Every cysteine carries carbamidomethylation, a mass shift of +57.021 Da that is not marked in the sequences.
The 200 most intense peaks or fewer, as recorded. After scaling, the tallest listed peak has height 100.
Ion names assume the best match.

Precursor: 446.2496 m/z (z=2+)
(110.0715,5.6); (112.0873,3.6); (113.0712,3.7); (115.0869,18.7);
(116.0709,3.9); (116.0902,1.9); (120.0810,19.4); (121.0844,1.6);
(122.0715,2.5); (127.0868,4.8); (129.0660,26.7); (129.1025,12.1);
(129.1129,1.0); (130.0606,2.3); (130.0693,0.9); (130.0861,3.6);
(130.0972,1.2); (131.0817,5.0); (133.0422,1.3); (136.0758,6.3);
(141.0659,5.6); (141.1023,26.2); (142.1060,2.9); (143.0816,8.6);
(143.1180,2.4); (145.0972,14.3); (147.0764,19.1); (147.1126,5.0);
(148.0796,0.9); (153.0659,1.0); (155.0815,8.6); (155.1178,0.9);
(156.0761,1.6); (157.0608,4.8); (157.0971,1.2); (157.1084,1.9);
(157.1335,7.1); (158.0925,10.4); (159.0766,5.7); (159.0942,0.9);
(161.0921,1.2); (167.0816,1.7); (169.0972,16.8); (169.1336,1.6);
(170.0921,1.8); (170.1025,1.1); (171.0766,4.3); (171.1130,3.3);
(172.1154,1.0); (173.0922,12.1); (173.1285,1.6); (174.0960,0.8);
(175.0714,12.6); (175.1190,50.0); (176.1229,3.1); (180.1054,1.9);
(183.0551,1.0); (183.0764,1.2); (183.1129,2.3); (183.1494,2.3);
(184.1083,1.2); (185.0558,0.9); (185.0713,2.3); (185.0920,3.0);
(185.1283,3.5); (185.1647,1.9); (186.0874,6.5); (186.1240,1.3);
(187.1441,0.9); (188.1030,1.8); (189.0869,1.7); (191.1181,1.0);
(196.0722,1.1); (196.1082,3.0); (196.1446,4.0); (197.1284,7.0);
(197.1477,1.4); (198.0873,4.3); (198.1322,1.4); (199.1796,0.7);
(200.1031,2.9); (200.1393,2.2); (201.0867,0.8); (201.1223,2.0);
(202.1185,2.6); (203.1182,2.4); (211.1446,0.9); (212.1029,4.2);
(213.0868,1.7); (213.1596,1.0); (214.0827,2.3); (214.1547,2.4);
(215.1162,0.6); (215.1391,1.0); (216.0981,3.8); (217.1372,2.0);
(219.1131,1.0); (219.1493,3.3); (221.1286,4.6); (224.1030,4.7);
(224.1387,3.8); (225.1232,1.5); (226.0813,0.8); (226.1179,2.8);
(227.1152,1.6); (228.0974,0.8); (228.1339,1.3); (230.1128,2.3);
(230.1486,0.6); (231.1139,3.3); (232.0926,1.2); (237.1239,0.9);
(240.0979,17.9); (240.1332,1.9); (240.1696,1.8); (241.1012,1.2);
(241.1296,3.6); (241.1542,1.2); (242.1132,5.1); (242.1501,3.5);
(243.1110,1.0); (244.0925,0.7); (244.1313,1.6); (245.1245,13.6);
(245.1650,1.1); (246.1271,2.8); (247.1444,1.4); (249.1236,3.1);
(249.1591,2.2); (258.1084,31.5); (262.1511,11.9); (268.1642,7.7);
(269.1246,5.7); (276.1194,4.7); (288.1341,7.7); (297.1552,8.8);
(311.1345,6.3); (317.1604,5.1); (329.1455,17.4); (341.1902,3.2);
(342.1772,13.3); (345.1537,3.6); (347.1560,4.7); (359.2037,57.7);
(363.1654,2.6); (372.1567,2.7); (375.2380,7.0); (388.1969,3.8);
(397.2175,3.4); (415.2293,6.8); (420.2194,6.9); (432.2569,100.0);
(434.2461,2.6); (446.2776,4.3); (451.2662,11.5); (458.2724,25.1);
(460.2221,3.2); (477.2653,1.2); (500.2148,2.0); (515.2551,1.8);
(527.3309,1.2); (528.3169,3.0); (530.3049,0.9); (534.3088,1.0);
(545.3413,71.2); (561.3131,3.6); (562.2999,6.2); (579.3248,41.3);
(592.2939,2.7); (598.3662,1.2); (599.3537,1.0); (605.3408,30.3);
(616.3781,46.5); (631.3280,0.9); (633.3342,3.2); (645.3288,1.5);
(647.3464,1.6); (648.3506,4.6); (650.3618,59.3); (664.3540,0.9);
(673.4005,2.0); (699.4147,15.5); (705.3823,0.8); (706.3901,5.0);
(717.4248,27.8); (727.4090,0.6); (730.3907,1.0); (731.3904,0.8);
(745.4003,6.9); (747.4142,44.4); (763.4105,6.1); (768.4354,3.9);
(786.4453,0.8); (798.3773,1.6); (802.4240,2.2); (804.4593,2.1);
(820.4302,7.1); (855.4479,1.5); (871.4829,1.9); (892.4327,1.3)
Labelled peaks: y_4 432.2569, y_5 545.3413, y_1 175.1190, y_6 616.3781, b_3-H2O 258.1084, y_7 717.4248, a_2 147.0764, b_4-H2O 329.1455, y_7-H2O 699.4147, y_2-NH3 245.1245, b_2 175.0714, y_2 262.1511, y_1-NH3 158.0925, y_3 375.2380, y_4-NH3 415.2293, b_2-H2O 157.0608, b_3 276.1194, b_4 347.1560, immonium R-NH3 112.0873, int. AIG 242.1501, y_1 M+1 176.1229, y_5-NH3 528.3169, y_2-NH3 M+1 246.1271, y_8 804.4593, y_1-H2O 157.1084, y_6-H2O 598.3662, y_5-H2O 527.3309, immonium R 129.1129, y_6-NH3 599.3537, y_1-NH3 M+1 159.0942, a_2 M+1 148.0796, y_8-H2O 786.4453
Ranked matches:
- SSTAIGLSR [secure, 99%]
Molecular formula: C36H66N12O14 | Mass error: +2.8 ppm | Matched intensity: 36% | Cleavages seen: 8 of 8 | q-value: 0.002 | Neutral mass: 890.485 Da

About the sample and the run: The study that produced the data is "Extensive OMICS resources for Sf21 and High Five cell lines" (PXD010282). Species listed for the study: Spodoptera frugiperda and Trichoplusia ni. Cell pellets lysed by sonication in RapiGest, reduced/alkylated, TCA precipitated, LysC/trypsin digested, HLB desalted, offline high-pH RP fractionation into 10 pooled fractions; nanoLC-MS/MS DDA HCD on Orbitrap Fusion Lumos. The enzyme used for digestion was trypsin. Processing: isotope clusters collapsed and converted to charge 1; other peaks left as measured.